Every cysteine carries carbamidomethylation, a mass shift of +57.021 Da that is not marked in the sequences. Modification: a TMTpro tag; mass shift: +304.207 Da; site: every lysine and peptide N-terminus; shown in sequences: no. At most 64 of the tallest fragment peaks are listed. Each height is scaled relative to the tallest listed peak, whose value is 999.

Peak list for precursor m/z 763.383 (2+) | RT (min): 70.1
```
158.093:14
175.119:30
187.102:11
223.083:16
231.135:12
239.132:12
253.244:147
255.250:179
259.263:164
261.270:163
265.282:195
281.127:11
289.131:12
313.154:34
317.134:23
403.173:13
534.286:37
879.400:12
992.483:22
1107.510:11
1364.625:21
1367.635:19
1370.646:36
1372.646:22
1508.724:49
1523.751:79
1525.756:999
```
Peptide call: NDIDVSGTMNR, 90%
Mods: only the fixed ones | Bonds covered: 4 of 10 | Observed mass: 1524.751 Da | Termini: one end was not made by the enzyme | Order taken from the database: D4-N10
Assigned peaks: 1525.756 (precursor), 534.286 (b2), 175.119 (y1), 992.483 (y9), 158.093 (y1-NH3), 403.173 (y3-NH3), 879.400 (y8), 281.127 (y5-NH3^2), 1107.510 (y10)

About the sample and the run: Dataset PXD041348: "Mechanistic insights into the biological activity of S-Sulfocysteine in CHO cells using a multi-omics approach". Sampled organism(s): Cricetulus griseus. The sample: run type: fraction series; strain: CHO-K1 GS; material: cells; extract: tryptic peptides, high pH reversed-phase fraction; fraction: fraction 1. Digestion was done with trypsin. What were the spectra measured on? timsTOF Pro.